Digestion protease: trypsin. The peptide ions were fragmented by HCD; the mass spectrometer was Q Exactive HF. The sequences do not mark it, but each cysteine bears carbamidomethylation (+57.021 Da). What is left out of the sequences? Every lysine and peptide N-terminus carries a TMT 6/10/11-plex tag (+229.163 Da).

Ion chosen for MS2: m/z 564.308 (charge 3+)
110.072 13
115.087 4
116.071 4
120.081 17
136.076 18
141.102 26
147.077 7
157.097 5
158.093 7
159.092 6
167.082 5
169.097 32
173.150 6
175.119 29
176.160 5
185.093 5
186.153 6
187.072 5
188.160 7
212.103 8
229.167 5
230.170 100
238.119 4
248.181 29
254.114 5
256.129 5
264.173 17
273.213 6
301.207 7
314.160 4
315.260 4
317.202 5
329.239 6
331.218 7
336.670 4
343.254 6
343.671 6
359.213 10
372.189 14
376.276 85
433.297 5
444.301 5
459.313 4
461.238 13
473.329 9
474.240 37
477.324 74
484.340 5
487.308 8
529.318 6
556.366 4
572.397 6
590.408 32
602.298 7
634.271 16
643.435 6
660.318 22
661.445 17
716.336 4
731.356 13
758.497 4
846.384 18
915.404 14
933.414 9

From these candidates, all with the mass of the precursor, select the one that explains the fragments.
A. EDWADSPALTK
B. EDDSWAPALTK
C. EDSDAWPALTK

The peptide is EDWADSPALTK (A).

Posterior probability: 0.99
Marked peaks:
m/z 376.276: y1
m/z 477.324: y2
m/z 590.408: y3
m/z 661.445: y4
m/z 758.497: y5
m/z 359.213: b1
m/z 474.240: b2
m/z 660.318: b3
m/z 731.356: b4
m/z 846.384: b5
m/z 933.414: b6
m/z 459.313: y2-H2O
m/z 572.397: y3-H2O
m/z 643.435: y4-H2O
m/z 915.404: b6-H2O
m/z 331.218: a1
m/z 141.102: internal-PA-CO
m/z 157.097: internal-SP-CO
m/z 167.082: internal-SP-H2O
m/z 169.097: internal-PA
m/z 185.093: internal-SP
m/z 187.072: internal-AD
m/z 238.119: internal-SPA-H2O
m/z 256.129: internal-SPA
m/z 159.092: immonium W
m/z 230.170: whole tag